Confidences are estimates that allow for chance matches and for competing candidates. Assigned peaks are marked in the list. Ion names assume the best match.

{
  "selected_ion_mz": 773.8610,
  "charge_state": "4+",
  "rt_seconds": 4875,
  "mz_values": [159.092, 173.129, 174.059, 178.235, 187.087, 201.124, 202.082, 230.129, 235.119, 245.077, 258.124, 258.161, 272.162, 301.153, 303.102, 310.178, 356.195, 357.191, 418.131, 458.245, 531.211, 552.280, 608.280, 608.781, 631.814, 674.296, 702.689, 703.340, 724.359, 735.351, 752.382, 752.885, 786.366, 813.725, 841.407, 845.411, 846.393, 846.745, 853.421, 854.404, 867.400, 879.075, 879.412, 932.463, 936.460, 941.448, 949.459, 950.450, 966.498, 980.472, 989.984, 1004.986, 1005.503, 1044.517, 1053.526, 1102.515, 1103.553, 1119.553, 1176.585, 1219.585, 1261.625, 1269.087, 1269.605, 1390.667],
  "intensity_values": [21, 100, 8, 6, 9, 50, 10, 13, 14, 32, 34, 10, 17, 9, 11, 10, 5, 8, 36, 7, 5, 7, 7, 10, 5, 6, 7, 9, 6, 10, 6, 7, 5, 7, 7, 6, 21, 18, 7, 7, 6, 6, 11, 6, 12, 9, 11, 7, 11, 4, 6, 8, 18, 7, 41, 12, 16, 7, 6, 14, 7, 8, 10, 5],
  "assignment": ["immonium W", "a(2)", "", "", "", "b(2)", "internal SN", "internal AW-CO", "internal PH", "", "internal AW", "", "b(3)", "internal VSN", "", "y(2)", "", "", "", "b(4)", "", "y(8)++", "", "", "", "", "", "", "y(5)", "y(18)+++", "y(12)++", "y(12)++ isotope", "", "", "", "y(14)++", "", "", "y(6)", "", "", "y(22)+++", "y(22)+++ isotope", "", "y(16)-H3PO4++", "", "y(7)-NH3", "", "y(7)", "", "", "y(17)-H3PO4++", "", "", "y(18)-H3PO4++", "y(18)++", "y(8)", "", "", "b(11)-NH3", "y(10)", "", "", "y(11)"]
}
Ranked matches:
- TVAWVSNMPHLS[Phospho]ADIESAHIEREEYK - near certain, 99%
Mods: phosphorylation on S12; Monoisotopic mass: 3091.4111 Da; Mass error: +1.2 ppm; Explained intensity: 59%; Bonds covered: 13 of 25; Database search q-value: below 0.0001; Protein match: Ras/Rap GTPase-activating protein SynGAP (Syngap1, F6SEU4); Position in protein: 1151-1176; Organism: Mus musculus; Precursor neutral mass: 3091.415 Da

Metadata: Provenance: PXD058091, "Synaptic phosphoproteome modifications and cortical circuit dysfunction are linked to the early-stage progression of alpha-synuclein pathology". Sample organism: Mus musculus. The sample was digested using trypsin. The spectra come from Orbitrap Fusion Lumos, and fragmentation was by HCD.